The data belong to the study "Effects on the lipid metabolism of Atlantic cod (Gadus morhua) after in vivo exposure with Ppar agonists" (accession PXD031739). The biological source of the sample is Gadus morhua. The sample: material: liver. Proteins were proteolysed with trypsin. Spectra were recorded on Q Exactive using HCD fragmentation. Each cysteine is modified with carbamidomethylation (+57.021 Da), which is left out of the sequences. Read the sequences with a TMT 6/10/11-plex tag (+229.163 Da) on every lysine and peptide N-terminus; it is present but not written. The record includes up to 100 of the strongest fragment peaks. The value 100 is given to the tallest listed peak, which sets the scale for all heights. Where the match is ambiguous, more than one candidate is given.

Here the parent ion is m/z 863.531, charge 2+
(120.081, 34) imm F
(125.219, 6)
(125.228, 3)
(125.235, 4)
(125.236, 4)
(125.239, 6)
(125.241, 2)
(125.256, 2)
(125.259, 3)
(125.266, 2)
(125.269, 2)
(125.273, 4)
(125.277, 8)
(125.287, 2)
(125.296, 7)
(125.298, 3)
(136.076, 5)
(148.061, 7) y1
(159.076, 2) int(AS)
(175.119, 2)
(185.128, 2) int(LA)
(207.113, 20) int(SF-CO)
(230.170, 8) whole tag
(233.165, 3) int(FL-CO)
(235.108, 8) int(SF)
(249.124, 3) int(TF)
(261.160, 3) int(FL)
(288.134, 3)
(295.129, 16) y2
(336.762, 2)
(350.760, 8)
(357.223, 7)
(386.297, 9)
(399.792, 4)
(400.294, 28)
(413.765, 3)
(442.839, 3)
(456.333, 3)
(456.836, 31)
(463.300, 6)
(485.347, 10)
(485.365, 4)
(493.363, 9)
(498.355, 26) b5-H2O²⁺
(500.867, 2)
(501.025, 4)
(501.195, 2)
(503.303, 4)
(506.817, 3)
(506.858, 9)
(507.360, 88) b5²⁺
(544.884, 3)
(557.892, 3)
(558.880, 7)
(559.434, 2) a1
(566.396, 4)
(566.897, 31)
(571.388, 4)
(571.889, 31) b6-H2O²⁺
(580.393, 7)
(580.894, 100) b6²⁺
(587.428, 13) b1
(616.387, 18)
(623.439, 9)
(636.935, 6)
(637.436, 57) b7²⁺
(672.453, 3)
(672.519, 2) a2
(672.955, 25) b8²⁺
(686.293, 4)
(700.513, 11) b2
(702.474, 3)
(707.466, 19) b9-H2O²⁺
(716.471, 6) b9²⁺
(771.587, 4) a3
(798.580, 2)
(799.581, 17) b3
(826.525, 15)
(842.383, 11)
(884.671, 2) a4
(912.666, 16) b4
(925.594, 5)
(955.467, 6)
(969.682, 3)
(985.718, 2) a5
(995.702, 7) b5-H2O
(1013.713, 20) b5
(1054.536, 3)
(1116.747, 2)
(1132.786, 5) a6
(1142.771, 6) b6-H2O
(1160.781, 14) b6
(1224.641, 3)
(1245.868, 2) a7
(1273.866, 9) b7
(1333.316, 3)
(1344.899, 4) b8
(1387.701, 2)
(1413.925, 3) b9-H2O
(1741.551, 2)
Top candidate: KLVLTFLASFE [99%]
PTMs: only the fixed ones
Formula: C78[13C]8H138N14[15N]2O20
Calculated mass: 1725.0482 Da
Bond coverage: 10 of 10
Protein: ATP synthase subunit alpha (atp5fa1, A0A8C5BS87)
Protein positions: 545-555
Measured neutral mass: 1725.047 Da
Order taken from the database: none